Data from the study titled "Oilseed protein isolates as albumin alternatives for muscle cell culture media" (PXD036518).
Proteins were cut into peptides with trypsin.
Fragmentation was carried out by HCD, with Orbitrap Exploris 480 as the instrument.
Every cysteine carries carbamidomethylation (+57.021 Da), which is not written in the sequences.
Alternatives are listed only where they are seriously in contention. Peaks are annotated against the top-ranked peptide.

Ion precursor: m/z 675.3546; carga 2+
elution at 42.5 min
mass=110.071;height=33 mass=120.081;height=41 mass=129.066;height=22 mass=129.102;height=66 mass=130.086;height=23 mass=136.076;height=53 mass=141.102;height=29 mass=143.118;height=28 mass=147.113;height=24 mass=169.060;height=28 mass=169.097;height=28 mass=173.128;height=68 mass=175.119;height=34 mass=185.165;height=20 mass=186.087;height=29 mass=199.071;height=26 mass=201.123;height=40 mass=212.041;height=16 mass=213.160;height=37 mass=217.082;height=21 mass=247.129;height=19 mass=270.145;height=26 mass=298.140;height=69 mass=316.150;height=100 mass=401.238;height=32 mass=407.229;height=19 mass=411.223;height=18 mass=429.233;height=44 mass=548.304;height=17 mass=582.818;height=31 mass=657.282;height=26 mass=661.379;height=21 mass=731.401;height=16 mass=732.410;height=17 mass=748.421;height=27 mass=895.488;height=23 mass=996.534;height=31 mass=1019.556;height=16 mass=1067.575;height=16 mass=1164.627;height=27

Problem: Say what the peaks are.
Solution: y(1) at 147.113, y(6) at 548.304, y(7) at 661.379, y(8) at 748.421, y(9) at 895.488, y(10) at 996.534, y(11) at 1067.575, y(12) at 1164.627, y(12)^2+ at 582.818, b(2) at 186.087, y(1)-H2O at 129.102, y(1)-NH3 at 130.086, y(8)-NH3 at 731.401, b(2)-NH3 at 169.060, int PAT at 270.145, imm(F) at 120.081

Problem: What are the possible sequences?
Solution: GQPATFSIAATTGK
Probability correct: 0.99
Next best: n/a

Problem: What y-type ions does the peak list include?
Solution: y1, y6, y7, y8, y9, y10, y11 and y12.

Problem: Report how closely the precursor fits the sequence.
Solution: The calculated value is m/z 675.3566, and the resulting error is -3.0 ppm.